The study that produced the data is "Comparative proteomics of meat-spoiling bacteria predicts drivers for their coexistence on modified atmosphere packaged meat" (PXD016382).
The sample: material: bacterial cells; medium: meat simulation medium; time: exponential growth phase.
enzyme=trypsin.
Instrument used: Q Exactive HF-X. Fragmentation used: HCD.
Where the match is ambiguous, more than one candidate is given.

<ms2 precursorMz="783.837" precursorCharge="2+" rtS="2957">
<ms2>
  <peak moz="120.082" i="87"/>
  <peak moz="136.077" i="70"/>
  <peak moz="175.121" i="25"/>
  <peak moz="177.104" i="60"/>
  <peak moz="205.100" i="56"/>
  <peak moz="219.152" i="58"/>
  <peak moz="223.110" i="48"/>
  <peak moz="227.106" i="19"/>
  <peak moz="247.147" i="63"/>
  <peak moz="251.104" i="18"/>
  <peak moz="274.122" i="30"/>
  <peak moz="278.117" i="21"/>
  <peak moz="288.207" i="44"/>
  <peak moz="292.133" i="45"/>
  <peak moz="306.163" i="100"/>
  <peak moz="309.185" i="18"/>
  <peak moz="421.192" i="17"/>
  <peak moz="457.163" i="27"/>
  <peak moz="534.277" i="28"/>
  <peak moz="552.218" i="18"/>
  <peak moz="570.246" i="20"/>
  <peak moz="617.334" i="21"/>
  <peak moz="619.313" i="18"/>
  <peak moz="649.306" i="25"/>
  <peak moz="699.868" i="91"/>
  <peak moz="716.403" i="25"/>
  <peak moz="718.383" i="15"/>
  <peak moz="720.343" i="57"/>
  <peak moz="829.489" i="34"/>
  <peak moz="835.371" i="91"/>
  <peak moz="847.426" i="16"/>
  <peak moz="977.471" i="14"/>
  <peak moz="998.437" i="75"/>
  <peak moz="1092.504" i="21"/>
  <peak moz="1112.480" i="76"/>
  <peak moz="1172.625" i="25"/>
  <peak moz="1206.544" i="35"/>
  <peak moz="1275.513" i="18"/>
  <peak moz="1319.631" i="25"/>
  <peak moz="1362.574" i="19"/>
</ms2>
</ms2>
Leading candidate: GFSYNYDADLDMR (99%)
Mods: none
Molecular formula: C68H95N17O24S
Backbone bonds with an ion: 11 of 12
Annotation:
ion	m/z
Imm-F	120.082
Imm-Y	136.077
y1	175.121
a2	177.104
b2	205.100
int(SY-CO)	223.110
int(SY)	251.104
b3-H2O	274.122
int(YN)	278.117
b3	292.133
y2	306.163
y3	421.192
y4	534.277
b5-NH3	552.218
y5	649.306
y6	720.343
y7	835.371
y8	998.437
y9	1112.480
y11	1362.574